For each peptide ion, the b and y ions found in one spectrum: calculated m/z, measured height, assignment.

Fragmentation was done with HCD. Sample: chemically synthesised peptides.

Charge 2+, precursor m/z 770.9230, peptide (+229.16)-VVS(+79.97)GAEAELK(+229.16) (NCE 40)
329.24 100 b1
376.28 66 y1
428.31 33 b2
489.36 41 y2
618.40 16 y3
689.44 24 y4
818.48 9 y5
852.41 1 b6
889.52 4 y6
946.54 11 y7

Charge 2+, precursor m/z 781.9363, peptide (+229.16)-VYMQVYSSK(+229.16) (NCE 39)
329.24 100 b1
376.28 34 y1
463.31 26 y2
492.30 67 b2
550.34 39 y3
623.34 37 b3
713.40 44 y4
751.40 63 b4
812.47 20 y5
850.47 18 b5
940.53 13 y6
1013.53 5 b6
1071.57 7 y7
1234.63 9 y8

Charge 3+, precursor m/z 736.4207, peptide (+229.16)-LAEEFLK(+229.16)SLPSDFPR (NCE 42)
175.12 42 y1
272.17 23 y2
343.25 31 b1
414.29 15 b2
419.24 100 y3
534.27 2 y4
543.33 12 b3
621.30 1 y5
638.37 2 y9²⁺
645.40 13 b7²⁺
672.38 16 b4
688.91 15 b8²⁺
694.91 1 y10²⁺
718.35 14 y6
745.46 8 b9²⁺
768.44 2 y11²⁺
819.45 10 b5
831.44 3 y7
832.96 2 y12²⁺
895.01 13 b12²⁺
897.49 1 y13²⁺
918.47 7 y8
932.53 5 b6
933.00 3 y14²⁺
1017.07 2 b14²⁺

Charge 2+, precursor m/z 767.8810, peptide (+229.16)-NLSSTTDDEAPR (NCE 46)
175.12 52 y1
272.17 45 y2
343.21 57 y3
344.21 100 b1
457.30 32 b2
472.25 80 y4
544.33 32 b3
587.28 35 y5
631.36 19 b4
702.31 5 y6
732.41 10 b5
803.35 4 y7
833.46 4 b6
904.40 2 y8
948.48 8 b7
991.43 2 y9
1063.51 17 b8
1078.46 5 y10
1191.55 2 y11
1192.55 4 b9

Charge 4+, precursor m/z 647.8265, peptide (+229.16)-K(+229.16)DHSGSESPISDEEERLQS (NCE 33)
106.05 8 y1
234.11 4 y2
351.73 11 b2²⁺
400.55 4 b7³⁺
420.26 5 b3²⁺
429.56 31 b8³⁺
461.91 23 b9³⁺
463.78 3 b4²⁺
492.29 5 b5²⁺
503.29 7 y4
528.62 3 b11³⁺
535.80 5 b6²⁺
600.32 26 b7²⁺
632.34 20 y5
643.84 100 b8²⁺
692.37 5 b9²⁺
702.46 3 b2
748.04 20 b16³⁺
748.91 27 b10²⁺
761.38 18 y6
785.73 9 b17³⁺
828.42 10 b18³⁺
849.94 15 b12²⁺
890.42 12 y7
914.46 3 b13²⁺
1005.45 8 y8
1092.48 19 y9

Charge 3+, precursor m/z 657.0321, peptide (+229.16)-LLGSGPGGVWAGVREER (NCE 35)
175.12 99 y1
304.16 98 y2
343.25 79 b1
408.72 6 y7²⁺
433.20 9 y3
456.34 30 b2
501.76 14 y8²⁺
513.36 15 b3
551.29 5 y9²⁺
600.39 18 b4
685.35 28 y13²⁺
728.87 14 y14²⁺
745.40 15 y6
757.38 65 y15²⁺
768.95 20 b14²⁺
811.49 18 b7
813.92 100 y16²⁺
816.43 19 y7
833.47 66 b15²⁺
868.51 73 b8
897.99 59 b16²⁺
967.58 62 b9
1002.51 18 y8
1153.66 10 b10

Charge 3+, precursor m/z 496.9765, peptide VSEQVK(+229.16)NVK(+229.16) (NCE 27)
187.11 13 b2
376.28 95 y1
444.21 14 b4
450.77 12 b6²⁺
473.83 100 y4²⁺
475.34 19 y2
507.79 11 b7²⁺
523.36 57 y5²⁺
557.33 20 b8²⁺
587.39 45 y6²⁺
589.39 45 y3
651.91 32 y7²⁺
695.43 39 y8²⁺

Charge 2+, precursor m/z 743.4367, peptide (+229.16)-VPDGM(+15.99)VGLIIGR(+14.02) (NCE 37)
189.13 14 y1
246.16 3 y2
329.24 100 b1
359.24 3 y3
426.29 1 b2
472.32 3 y4
541.32 23 b3
579.32 3 y11²⁺
585.41 1 y5
642.43 7 y6
741.50 5 y7
745.38 3 b5
901.47 2 b7
945.55 4 y9
1014.55 3 b8
1127.63 1 b9
1157.63 7 y11

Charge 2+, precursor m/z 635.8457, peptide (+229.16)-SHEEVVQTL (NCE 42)
132.10 7 y1
233.15 7 y2
317.20 5 b1
356.68 100 b4²⁺
406.21 21 b5²⁺
454.26 16 b2
583.30 11 b3
712.35 28 b4
811.41 11 b5
910.48 3 b6

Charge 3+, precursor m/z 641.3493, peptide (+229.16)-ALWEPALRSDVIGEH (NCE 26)
156.08 100 y1
285.12 5 y2
301.21 4 b1
342.14 16 y3
414.29 4 b2
455.22 4 y4
554.29 5 y5
597.32 26 y11²⁺
600.37 3 b3
627.36 2 b9²⁺
684.88 13 b10²⁺
729.41 15 b4
734.41 7 b11²⁺
790.95 7 b12²⁺
819.46 6 b13²⁺
883.99 30 b14²⁺